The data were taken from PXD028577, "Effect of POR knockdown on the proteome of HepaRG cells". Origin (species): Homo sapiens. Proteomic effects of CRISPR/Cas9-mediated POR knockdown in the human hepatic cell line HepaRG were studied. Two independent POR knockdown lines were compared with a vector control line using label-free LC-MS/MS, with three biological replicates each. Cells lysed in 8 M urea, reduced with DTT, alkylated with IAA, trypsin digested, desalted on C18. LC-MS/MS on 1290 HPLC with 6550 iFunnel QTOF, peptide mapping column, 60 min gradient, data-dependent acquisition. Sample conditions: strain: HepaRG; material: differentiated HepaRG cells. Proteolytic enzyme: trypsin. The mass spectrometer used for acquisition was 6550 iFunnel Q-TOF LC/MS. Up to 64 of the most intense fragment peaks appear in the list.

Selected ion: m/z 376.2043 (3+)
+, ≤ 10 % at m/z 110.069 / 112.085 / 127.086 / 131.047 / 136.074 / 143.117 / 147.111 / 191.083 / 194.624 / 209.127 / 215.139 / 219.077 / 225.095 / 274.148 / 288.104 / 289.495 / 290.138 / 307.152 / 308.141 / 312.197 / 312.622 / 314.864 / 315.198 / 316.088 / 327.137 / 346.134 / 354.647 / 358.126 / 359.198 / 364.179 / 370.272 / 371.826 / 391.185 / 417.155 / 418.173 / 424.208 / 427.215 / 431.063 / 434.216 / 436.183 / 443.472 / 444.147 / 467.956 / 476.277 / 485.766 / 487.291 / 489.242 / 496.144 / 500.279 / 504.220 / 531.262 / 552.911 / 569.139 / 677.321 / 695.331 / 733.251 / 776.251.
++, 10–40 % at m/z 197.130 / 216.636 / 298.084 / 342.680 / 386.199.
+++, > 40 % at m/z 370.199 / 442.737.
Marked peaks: 216.636 (y3++ +TRR); 274.148 (y4++ +D); 342.680 (y5++ +H); 386.199 (y6++ +S); 442.737 (y7++ +I); 695.331 (b6); 677.321 (b6-H2O); 215.139 (a2); 370.199 (parent-H2O+++); 225.095 (int(SH)); 110.069 (imm(H))
ID: EIISHDTRR - 95%
Modified residues: none
Calculated mass: 1125.5891 Da
Precursor error: +1.8 ppm
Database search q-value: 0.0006
Neutral mass: 1125.591 Da
Residues whose order the peaks leave open: E1-I2, T7-R9